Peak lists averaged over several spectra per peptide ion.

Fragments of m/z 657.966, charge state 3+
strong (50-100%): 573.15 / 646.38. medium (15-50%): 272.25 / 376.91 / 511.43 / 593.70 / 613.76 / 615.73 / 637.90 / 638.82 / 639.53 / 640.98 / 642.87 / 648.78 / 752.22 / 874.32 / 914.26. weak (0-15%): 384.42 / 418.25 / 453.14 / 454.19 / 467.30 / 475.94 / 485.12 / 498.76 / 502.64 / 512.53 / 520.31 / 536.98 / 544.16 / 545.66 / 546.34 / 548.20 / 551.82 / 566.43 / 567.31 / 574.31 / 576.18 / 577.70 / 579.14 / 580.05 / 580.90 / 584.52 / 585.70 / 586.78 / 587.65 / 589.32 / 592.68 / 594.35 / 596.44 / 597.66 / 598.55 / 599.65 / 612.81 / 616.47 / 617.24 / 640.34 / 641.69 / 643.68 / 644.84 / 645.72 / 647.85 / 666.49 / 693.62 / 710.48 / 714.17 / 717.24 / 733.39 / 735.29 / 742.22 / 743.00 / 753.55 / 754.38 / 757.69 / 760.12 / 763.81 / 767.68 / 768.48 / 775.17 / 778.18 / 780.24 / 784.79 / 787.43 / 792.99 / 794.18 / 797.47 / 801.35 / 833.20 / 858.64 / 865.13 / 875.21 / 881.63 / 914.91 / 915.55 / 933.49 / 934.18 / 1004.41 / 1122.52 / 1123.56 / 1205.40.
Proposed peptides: {"[Dimethyl]-VPEAQITNSAT[Phospho]PTTT[Phospho]PR": "probable", "[Dimethyl]-VPEAQITNSAT[Phospho]PTT[Phospho]TPR": "unlikely"}
The peaks do not settle the modification site.
Modifications: dimethylation on the N-terminus, phosphorylation on T11 and phosphorylation on T15; Formula: C77H132N22O34P2; Intensity explained: 19%; Order not shown by the fragments: V1-I6, P12-T14, P16-R17
Ion assignments for the first candidate:
272.25	y2
453.14	y3
752.22	y6
376.91	y6 2+
933.49	y7
1004.41	y8
502.64	y8 2+
546.34	y9 2+
1205.40	y10
666.49	b6
767.68	b7
881.63	b8
485.12	b9 2+
644.84	y11-H2O 2+
475.94	b9-H2O 2+
511.43	b10-H2O 2+
874.32	y15 2+ or y16-H3PO4 2+

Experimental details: The sample material stems from Arabidopsis thaliana. Fragmentation by CID. MS2 resolution: low (0.5 m/z tolerance).